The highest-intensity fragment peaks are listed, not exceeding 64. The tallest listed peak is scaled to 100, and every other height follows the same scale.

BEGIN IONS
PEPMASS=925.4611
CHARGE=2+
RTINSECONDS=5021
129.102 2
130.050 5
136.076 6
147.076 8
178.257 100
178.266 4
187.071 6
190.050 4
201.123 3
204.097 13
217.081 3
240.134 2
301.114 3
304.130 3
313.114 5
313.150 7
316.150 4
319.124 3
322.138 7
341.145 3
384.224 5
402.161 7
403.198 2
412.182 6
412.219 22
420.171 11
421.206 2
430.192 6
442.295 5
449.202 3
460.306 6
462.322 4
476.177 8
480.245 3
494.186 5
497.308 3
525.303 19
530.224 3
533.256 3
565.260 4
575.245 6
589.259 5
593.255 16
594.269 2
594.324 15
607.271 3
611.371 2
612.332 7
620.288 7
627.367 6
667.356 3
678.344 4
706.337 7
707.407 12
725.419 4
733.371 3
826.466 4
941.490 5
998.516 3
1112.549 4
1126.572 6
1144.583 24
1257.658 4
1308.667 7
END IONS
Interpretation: GDVSAYIPTNVISITDGQ (0.99)
Molecular formula: C80H128N20O30
Matched intensity: 48%
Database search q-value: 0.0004
From protein: ATP synthase F(1) complex subunit alpha, mitochondrial (ATP5F1A, P25705)
Residues the ladder does not order: G1-A5, P8-V11
Explained peaks: [(147.076, "y1"), (204.097, "y2"), (319.124, "y3"), (420.171, "y4"), (533.256, "y5"), (620.288, "y6"), (733.371, "y7"), (1144.583, "y11"), (1257.658, "y12"), (430.192, "b5"), (593.255, "b6"), (706.337, "b7"), (130.050, "y1-NH3"), (187.071, "y2-NH3"), (301.114, "y3-H2O"), (402.161, "y4-H2O"), (1126.572, "y11-H2O"), (341.145, "b4-H2O"), (412.182, "b5-H2O"), (575.245, "b6-H2O"), (565.260, "a6"), (678.344, "a7"), (304.130, "internal SAY-H2O"), (313.150, "internal PTN"), (322.138, "internal SAY"), (412.219, "internal PTNV"), (421.206, "internal VSAY"), (525.303, "internal PTNVI"), (612.332, "internal PTNVIS"), (136.076, "imm Y")]

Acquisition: Material from Homo sapiens was analysed. Recorded for this sample: material: brain tumor tissue; clinical group: medulloblastoma; extract: HLA class II immunoprecipitation (Tü39 and L243). Note that the peptides were measured with no protease digestion. Which instrument and fragmentation? Orbitrap Fusion Lumos and HCD.